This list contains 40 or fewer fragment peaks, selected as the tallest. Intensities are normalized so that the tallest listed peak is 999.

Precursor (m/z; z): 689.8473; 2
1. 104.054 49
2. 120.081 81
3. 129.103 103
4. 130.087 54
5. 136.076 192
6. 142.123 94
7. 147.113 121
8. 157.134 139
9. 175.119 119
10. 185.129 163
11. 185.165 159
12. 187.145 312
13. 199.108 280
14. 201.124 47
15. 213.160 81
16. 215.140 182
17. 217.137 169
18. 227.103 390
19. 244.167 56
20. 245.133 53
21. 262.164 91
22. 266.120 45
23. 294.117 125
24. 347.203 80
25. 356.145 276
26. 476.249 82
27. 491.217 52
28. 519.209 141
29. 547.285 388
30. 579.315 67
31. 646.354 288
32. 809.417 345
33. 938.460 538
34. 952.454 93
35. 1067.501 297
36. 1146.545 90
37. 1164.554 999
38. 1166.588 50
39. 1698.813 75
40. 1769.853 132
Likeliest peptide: ITPEEYVAETAR, 99%
Matched intensity: 70%
Cleavages seen: 9 of 11
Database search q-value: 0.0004
From protein: Maf-like protein (SMACR_02861, A0A8S8ZX43)
Residues the ladder does not order: I1-T2, T10-A11
Annotation: 175.12 y1+; 347.20 y3+; 476.25 y4+; 547.29 y5+; 646.35 y6+; 809.42 y7+; 938.46 y8+; 1067.50 y9+; 1164.55 y10+; 215.14 b2+; 1146.55 y10-H2O+; 187.15 a2+; 199.11 internal TP; 227.10 internal PE; 356.15 internal PEE; 519.21 internal PEEY; 136.08 immonium Y

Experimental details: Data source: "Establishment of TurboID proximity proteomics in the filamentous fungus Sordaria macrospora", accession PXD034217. Species: Sordaria macrospora. Recorded for this sample: material: mycelium; medium: Sordaria Westergaard's medium with 50 nM biotin and 40 mg/L arginine; time: 4 days growth; treatment: biotin boost 10 µM, 30 min; extract: biotin affinity purification (Strep-Tactin). Digestion was done with trypsin. Data were collected on Q Exactive HF. Where isotope peaks gave a fragment's charge, it was converted to its singly charged m/z.